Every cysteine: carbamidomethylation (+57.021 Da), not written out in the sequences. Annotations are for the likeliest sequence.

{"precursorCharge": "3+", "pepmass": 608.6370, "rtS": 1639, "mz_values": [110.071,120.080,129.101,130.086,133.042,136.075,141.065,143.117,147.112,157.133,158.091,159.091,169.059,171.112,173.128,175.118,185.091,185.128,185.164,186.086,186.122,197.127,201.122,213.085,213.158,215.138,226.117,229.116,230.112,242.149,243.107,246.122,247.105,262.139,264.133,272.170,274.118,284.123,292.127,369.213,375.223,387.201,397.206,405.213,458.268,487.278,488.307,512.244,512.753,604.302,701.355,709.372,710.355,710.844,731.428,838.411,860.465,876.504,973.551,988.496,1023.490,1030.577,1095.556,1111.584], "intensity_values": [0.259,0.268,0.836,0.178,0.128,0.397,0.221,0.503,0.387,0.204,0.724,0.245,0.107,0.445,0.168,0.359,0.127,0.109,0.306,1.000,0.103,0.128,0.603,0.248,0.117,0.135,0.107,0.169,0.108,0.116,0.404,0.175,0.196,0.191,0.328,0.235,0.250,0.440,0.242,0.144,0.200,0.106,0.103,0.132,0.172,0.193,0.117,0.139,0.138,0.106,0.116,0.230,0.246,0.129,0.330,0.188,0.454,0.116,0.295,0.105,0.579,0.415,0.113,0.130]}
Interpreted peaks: 158.091 y1-NH3, 1023.490 y10, 284.123 int(PDA), 136.075 immonium Y, 175.118 y1, 264.133 a2, 110.071 immonium H, 274.118 b2-H2O, 710.355 y14^2+, 292.127 b2, 272.170 y2, 709.372 y7, 838.411 y8, 458.268 y4, 512.244 y10^2+, 405.213 b3, 701.355 y14-H2O^2+, 242.149 int(AIG), 604.302 y12^2+, 387.201 b3-H2O, 186.122 y3^2+, 397.206 int(LPDA)
Rank 1: QYLPDAIGQEGGHSVPR
Certainty: 99%
Other possibilities: none close
Elemental formula: C79H122N24O26
Calculated monoisotopic mass: 1822.8962 Da
Precursor mass error: -3.9 ppm
Intensity explained: 34%
Bonds covered: 10 of 16
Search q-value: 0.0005
Neutral mass: 1822.889 Da
Termini: one end was not made by the enzyme
Stretches of unproven order: Q1-Y2, P4-D5, A6-I7, G8-Q9, G11-H13

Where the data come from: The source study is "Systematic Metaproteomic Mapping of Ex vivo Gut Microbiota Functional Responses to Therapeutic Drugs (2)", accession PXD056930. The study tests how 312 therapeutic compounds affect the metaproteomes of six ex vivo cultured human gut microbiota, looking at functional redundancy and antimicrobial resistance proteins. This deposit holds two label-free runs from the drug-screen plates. For digestion, trypsin was used. The measurements used Orbitrap Exploris 480 as the mass spectrometer and HCD for fragmentation.